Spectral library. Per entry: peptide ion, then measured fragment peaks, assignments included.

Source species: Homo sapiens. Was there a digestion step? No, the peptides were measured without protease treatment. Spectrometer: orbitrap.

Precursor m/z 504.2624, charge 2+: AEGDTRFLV
70.066  270
72.082  306 imm(V)
74.061  33 imm(T)
84.045  49 imm(E-H2O)
84.082  60
86.097  697 imm(L/I)
102.056  233 imm(E)
103.040  35
110.072  55
118.087  241 y1
120.081  204 imm(F)
129.103  122
132.102  115
133.087  27
136.077  76
155.082  184
157.134  32
159.113  30
173.093  789 a2
173.129  145
183.150  85
187.108  238
199.181  83
201.088  414 b2
201.121  54
205.119  99
211.145  64
218.890  26
231.171  35 y2
281.147  29
299.062  37
332.629  48
347.634  40
395.168  33
416.038  25
447.191  60
469.230  50
473.734  26
484.223  50
492.228  182
541.236  62
551.302  45
555.324  52
577.270  29
599.116  56
613.829  30
630.285  47 b6
635.391  708 y5
678.332  77
679.321  56
684.370  115
688.307  65
690.357  70
748.263  70
750.415  62 y6
777.352  91 b7
797.450  67
801.385  48
807.438  1000 y7
862.440  181 a8
890.433  49 b8
894.509  99
918.470  43 y8-H2O
936.481  57 y8
Confidence: 99%